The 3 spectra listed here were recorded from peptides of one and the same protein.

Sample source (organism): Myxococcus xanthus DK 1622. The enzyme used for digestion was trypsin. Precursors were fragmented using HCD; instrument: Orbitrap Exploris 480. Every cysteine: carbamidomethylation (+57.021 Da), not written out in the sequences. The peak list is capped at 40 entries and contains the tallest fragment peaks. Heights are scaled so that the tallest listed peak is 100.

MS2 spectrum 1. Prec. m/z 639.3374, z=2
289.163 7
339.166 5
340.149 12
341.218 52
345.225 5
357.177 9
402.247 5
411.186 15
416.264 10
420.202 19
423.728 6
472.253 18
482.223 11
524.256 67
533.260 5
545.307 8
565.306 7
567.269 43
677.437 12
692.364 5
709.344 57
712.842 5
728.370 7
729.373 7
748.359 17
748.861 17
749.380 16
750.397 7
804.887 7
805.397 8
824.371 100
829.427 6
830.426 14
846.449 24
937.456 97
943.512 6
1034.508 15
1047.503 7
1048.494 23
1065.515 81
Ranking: {"LVQLDAAFMNR": "99%"}
Annotated peaks: 289.163 = y2 | 341.218 = b3 | 357.177 = internal QLD | 420.202 = y3 | 524.256 = y9-H2O++ | 533.260 = y9++ | 567.269 = y4 | 709.344 = y6 | 824.371 = y7 | 937.456 = y8 | 1047.503 = y9-H2O | 1048.494 = y9-NH3 | 1065.515 = y9
Another precursor seems to contribute: VQVWMSHGDRVEALPPGFEAIGR, 4+, precursor 638.58. Ions: 345.225 = y3 | 416.264 = y4 | 545.307 = y5 | 846.449 = y8

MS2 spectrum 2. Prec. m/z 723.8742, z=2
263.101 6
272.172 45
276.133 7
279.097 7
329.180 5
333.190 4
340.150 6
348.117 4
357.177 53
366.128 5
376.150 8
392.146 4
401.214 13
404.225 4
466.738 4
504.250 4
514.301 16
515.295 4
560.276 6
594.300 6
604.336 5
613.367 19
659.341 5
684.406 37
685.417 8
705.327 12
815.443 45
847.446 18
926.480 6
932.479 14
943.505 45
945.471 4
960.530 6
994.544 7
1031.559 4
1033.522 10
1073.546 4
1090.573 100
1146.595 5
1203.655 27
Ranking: {"NEIFQMAVLEPR": "99%"}
Annotated peaks: 272.172 = y2 | 276.133 = internal FQ | 329.180 = a3 | 340.150 = b3-NH3 | 357.177 = b3 | 401.214 = y3 | 504.250 = b4 | 514.301 = y4 | 613.367 = y5 | 684.406 = y6 | 815.443 = y7 | 926.480 = y8-NH3 | 943.505 = y8 | 1073.546 = y9-NH3 | 1090.573 = y9 | 1203.655 = y10

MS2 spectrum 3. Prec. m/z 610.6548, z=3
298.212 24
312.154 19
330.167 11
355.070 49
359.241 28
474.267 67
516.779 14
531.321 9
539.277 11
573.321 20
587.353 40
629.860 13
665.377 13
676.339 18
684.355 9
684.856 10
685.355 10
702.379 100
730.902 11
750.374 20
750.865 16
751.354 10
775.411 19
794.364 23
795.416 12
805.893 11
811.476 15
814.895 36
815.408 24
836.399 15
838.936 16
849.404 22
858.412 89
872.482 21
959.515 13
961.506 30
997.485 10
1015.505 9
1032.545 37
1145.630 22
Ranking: {"LAILDETDSGLDIDALR": "99%"}
Annotated peaks: 298.212 = b3 | 359.241 = y3 | 474.267 = y4 | 587.353 = y5 | 685.355 = y6-NH3 | 702.379 = y6 | 814.895 = y15-NH3++ | 872.482 = y8 | 959.515 = y9 | 997.485 = b10-H2O | 1015.505 = b10

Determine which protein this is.
FeS assembly ATPase SufC (sufC, Q1DD59).

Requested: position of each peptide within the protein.
LVQLDAAFMNR (132-142), NEIFQMAVLEPR (156-167), LAILDETDSGLDIDALR (168-184).

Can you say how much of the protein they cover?
The peptides cover 40 of the 262 residues, i.e. 15%.